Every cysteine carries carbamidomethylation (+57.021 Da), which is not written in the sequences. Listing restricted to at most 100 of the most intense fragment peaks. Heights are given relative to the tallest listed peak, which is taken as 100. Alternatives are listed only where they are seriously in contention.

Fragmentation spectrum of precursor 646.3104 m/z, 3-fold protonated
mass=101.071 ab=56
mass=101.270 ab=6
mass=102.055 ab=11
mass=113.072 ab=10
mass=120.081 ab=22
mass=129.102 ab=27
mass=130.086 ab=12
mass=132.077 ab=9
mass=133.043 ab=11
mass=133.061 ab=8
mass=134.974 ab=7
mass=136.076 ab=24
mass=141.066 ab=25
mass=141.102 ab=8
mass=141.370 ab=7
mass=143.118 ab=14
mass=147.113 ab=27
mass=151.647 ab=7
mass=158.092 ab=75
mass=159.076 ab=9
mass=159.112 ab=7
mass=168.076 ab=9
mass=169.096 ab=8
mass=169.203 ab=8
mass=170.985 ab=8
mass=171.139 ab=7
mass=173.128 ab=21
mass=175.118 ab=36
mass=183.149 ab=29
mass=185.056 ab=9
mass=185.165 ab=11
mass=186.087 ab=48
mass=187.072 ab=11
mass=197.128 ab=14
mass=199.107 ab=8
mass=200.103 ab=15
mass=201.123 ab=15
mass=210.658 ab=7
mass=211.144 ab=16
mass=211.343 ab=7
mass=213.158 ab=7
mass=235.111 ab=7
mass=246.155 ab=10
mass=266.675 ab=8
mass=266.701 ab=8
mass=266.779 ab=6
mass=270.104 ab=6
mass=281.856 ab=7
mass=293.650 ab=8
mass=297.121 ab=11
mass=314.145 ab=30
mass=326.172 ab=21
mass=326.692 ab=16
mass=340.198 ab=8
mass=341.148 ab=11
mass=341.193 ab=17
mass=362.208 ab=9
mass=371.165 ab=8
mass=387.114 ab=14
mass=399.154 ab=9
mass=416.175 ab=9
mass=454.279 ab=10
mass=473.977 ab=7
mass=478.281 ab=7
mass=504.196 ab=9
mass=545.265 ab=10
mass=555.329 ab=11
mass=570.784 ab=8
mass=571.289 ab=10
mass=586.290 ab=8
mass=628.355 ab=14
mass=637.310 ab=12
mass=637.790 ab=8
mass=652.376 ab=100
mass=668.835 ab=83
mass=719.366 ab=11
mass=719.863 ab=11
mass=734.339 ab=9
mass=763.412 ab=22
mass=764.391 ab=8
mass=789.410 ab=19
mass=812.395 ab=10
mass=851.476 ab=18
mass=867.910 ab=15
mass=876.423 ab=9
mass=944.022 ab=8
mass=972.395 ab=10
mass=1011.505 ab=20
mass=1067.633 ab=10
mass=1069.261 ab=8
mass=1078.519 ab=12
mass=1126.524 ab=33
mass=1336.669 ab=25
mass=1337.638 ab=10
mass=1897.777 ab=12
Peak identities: 101.071 immonium Q, 102.055 immonium E, 129.102 y(1)-H2O, 130.086 y(1)-NH3, 133.043 immonium C(cam), 147.113 y(1), 158.092 a(2), 159.076 int(GE-CO), 168.076 b(2)-H2O, 183.149 int(PI-CO), 186.087 b(2), 187.072 int(GE), 199.107 int(TP), 200.103 int(AQ), 211.144 int(PI), 297.121 b(3)-NH3, 314.145 b(3), 326.172 int(PID), 326.692 y(6)^2+, 341.193 y(3), 371.165 b(4), 416.175 int(QGET), 454.279 y(4), 555.329 y(5), 652.376 y(6), 668.835 y(12)^2+, 719.366 y(13)^2+, 719.863 y(13)^2+ M+1, 763.412 y(7)-NH3, 812.395 y(15)^2+, 851.476 y(8), 867.910 y(16)-NH3^2+, 876.423 y(16)^2+, 1011.505 y(9), 1126.524 y(10), 1336.669 y(12)
Call: NAQGETPIDCAQPTLGHK, probability 99%
Error: -0.8 ppm | Matched intensity: 58% | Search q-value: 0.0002

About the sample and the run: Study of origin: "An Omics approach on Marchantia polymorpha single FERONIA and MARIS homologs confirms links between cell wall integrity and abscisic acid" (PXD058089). Species sampled: Marchantia polymorpha. Conditions of this sample: run type: fraction series; material: thallus with rhizoids; pooled conditions: Tak-1, Tak-2, Mpfer-1, Mpmri-1; extract: strong cation exchange fractionation; fraction: SCX fraction 5. Proteins were cut into peptides with trypsin. Note that the data were acquired on Q Exactive Plus with HCD fragmentation.